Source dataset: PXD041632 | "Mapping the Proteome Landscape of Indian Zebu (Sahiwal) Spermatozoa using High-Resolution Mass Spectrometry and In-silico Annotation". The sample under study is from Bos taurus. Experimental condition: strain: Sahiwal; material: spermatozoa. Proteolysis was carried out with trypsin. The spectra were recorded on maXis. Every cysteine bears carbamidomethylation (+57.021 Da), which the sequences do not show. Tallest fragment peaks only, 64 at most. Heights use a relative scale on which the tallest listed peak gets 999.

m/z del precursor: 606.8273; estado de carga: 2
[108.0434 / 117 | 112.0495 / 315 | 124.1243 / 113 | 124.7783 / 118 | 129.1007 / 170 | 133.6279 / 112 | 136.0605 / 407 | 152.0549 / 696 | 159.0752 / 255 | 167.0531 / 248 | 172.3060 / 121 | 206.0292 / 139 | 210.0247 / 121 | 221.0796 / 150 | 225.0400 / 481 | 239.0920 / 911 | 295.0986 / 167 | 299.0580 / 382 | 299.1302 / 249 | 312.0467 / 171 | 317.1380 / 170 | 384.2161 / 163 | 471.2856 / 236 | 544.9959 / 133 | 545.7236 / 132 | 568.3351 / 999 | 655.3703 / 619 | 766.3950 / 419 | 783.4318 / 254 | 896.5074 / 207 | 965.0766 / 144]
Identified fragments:
y1-H2O	129.10
b2	159.08
b4-H2O	299.13
b4	317.14
y4	471.29
y5	568.34
y6	655.37
y7-NH3	766.40
y7	783.43
y8	896.51
Candidate sequences: {"ASGTLQSPPNLK": "confident"}
Modifications: none | Formula: C52H89N15O18 | Error: -9.0 ppm | Explained intensity: 40% | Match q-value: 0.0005 | Protein's organism: Bos taurus | Measured neutral mass: 1211.640 Da